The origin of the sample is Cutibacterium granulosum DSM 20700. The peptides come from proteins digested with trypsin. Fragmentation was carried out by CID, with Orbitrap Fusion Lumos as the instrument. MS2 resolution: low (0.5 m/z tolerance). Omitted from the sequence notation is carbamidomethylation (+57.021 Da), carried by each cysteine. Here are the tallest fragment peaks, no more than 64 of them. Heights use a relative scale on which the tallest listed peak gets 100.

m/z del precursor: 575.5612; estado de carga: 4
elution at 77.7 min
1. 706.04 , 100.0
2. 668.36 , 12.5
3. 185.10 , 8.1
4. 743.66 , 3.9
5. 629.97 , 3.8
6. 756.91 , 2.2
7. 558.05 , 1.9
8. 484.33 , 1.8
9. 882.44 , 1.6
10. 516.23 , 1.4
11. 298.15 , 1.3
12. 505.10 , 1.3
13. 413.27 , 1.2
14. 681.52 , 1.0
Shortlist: {"ALLDESLKAFETVGDLLEHAK": 0.90}
Elemental formula: C103H167N25O34; Monoisotopic mass: 2298.2107 Da; Precursor mass error: +2.2 ppm; Explained intensity: 92%; Cleavages seen: 5 of 20; From protein: Methionine--tRNA ligase (metG, U1EWJ4); Protein's organism: Cutibacterium granulosum; Residues the ladder does not order: E5-V13, G14-K21
Peak identities: y8 882.44, y17+++ 629.97, y18+++ 668.36, y19+++ 706.04, y20+++ 743.66, b2 185.10, b3 298.15